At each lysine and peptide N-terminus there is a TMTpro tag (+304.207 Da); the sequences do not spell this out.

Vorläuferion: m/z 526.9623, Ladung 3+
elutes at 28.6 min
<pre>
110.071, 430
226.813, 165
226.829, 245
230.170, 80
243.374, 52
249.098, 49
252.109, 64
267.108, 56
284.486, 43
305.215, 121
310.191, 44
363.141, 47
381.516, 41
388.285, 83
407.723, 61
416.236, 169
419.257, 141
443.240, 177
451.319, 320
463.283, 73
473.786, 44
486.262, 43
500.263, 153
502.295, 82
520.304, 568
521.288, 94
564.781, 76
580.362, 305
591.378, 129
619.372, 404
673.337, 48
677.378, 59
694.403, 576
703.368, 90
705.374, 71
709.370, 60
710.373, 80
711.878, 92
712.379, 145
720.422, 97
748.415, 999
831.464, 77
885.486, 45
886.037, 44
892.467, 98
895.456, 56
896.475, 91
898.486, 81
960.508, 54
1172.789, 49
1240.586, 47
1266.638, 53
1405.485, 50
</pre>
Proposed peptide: NTVEHNEK
Probability correct: 0.99
Formula: C55[13C]14H113N15[15N]4O22
Monoisotopic mass: 1577.8659 Da
Mass error: -0.5 ppm
Explained intensity: 71%
Backbone bonds with an ion: 7 of 7
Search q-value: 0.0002
Source protein: Ribonuclease 3 (rnc, Q6MLR5)
Location: 38-45
Observed mass: 1577.865 Da
Order not shown by the fragments: none
Explained peaks:
<pre>
110.071, 430 Imm-H
226.813, 165 unknown
226.829, 245 unknown
230.170, 80 unknown
243.374, 52 unknown
249.098, 49 internal EH-H2O
252.109, 64 internal HN
267.108, 56 internal EH
284.486, 43 unknown
305.215, 121 intact tag
310.191, 44 unknown
363.141, 47 unknown
381.516, 41 unknown
388.285, 83 unknown
407.723, 61 y4-NH3^2+
416.236, 169 y4^2+
419.257, 141 b1
443.240, 177 b5^2+
451.319, 320 y1
463.283, 73 unknown
473.786, 44 unknown
486.262, 43 unknown
500.263, 153 b6^2+
502.295, 82 b2-H2O
520.304, 568 b2
521.288, 94 parent-NH3^3+
564.781, 76 b7^2+
580.362, 305 y2
591.378, 129 a3
619.372, 404 b3
673.337, 48 unknown
677.378, 59 y3-NH3
694.403, 576 y3
703.368, 90 unknown
705.374, 71 unknown
709.370, 60 unknown
710.373, 80 unknown
711.878, 92 unknown
712.379, 145 unknown
720.422, 97 a4
748.415, 999 b4
831.464, 77 y4
885.486, 45 unknown
886.037, 44 unknown
892.467, 98 unknown
895.456, 56 unknown
896.475, 91 unknown
898.486, 81 unknown
960.508, 54 y5
1172.789, 49 unknown
1240.586, 47 unknown
1266.638, 53 unknown
1405.485, 50 unknown
</pre>

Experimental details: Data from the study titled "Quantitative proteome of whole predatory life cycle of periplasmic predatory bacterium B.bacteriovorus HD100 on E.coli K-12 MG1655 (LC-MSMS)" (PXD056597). Species of origin: Bdellovibrio bacteriovorus HD100. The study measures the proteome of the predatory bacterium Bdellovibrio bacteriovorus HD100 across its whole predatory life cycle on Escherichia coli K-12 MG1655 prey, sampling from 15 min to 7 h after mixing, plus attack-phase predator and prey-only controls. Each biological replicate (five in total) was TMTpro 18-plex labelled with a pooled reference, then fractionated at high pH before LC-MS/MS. Sample conditions: strain: HD100 and K-12 MG1655; material: cell pellet; genotype: wild type; medium: Ca/HEPES buffer. Protein cleavage by trypsin. Instrument: Orbitrap Fusion Lumos.